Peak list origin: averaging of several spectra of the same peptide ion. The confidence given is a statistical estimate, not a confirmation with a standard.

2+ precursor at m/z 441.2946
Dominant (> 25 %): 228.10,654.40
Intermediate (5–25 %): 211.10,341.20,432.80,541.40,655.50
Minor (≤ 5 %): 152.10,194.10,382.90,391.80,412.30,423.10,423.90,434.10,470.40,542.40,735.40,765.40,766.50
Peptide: VQIAPLLK
Confidence: 99%
Modified residues: none | Species: Schizosaccharomyces pombe | Residues whose order the peaks leave open: P5-L7
Matched peaks:
m/z 654.40: y6
m/z 228.10: b2
m/z 541.40: y5
m/z 655.50: y6 isotope
m/z 211.10: b2-NH3
m/z 341.20: b3
m/z 470.40: y4
m/z 391.80: y7 2+
m/z 765.40: y7-NH3
m/z 542.40: y5 isotope
m/z 412.30: b4
m/z 735.40: b7
m/z 766.50: y7-NH3 isotope

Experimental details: Organism of origin: Schizosaccharomyces pombe. Peptide fragmentation: CID. Expect fragment mass errors of up to 0.5 m/z.